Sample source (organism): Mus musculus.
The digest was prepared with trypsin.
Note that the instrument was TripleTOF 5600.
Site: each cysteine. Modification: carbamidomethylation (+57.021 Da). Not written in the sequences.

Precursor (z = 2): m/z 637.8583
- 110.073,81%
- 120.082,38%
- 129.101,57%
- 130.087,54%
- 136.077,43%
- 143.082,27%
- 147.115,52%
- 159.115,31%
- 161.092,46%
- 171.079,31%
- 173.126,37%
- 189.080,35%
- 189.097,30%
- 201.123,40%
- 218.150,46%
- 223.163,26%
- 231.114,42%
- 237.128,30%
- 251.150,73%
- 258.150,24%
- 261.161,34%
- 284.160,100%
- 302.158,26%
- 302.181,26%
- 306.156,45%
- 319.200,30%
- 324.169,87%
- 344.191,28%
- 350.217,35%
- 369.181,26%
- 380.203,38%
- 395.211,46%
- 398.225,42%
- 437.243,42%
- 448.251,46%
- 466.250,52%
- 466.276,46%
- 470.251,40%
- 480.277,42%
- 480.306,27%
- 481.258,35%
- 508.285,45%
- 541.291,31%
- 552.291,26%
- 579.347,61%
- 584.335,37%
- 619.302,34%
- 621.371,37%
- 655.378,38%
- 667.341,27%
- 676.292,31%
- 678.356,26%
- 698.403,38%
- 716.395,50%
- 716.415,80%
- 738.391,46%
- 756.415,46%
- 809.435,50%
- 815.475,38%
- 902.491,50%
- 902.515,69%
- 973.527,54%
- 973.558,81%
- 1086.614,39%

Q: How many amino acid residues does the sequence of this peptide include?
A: It has 12 residues.

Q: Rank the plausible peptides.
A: TSLASVHLFTAK
Probability: 99%

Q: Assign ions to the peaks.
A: H immonium at 110.073, F immonium at 120.082, y1-NH3+ at 130.087, y1+ at 147.115, a2+ at 161.092, b2-H2O+ at 171.079, y2-NH3+ at 201.123, y2+ at 218.150, b3-H2O+ at 284.160, int. SVH-H2O at 306.156, y3+ at 319.200, int. SVH at 324.169, y4-H2O+ at 448.251, y4+ at 466.276, b6-H2O+ at 541.291, y5+ at 579.347, b7-H2O+ at 678.356, y6-H2O+ at 698.403, y6+ at 716.415, y7+ at 815.475, y8+ at 902.515, y9+ at 973.558, y10+ at 1086.614